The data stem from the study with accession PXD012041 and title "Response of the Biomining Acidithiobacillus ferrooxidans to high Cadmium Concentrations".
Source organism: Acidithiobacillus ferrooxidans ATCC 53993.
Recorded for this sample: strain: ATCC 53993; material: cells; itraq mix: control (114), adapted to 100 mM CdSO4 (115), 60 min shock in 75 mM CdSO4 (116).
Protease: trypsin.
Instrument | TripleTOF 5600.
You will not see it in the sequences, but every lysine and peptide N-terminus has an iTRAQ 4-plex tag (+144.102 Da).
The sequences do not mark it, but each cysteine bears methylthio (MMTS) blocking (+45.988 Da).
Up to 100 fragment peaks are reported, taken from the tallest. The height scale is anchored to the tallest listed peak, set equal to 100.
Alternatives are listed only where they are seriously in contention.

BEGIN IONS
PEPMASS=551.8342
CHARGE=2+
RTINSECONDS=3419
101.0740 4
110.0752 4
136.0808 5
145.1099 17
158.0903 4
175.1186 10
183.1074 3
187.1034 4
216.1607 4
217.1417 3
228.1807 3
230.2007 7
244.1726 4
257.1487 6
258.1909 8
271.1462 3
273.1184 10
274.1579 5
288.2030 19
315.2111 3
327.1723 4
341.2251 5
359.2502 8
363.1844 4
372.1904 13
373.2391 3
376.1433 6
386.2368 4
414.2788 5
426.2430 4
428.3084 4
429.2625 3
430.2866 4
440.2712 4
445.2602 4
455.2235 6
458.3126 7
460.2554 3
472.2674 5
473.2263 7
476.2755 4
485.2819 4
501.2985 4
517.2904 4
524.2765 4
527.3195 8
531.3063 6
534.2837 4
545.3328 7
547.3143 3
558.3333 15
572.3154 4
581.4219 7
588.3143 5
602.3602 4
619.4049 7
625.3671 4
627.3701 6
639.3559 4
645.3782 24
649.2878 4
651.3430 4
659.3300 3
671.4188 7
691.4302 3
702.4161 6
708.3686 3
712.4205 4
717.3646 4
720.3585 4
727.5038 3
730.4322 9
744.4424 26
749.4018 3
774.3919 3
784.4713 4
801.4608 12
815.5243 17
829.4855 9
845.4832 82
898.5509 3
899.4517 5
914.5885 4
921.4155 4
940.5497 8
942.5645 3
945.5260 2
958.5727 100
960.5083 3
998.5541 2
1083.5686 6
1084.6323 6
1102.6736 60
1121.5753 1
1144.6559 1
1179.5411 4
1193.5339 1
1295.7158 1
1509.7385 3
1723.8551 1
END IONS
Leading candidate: LTVSGQVVR
Estimated confidence: 0.99
PTMs: only the fixed ones; Chemical formula: C45[13C]3H87N14[15N]O14; Backbone bonds with an ion: 8 of 8; Protein: Isoleucine--tRNA ligase (ileS, A0A2W1K678); Residues: 171-179; Organism: Acidithiobacillus ferrooxidans; Neutral mass: 1101.654 Da; Order not shown by the fragments: none
Identified fragments:
175.1186: y1
558.3333: y5
645.3782: y6
744.4424: y7
845.4832: y8
258.1909: b1
458.3126: b3
545.3328: b4
602.3602: b5
730.4322: b6
829.4855: b7
158.0903: y1-NH3
341.2251: b2-H2O
712.4205: b6-H2O
230.2007: a1
1102.6736: precursor
273.1184: internal SGQ
145.1099: cleaved tag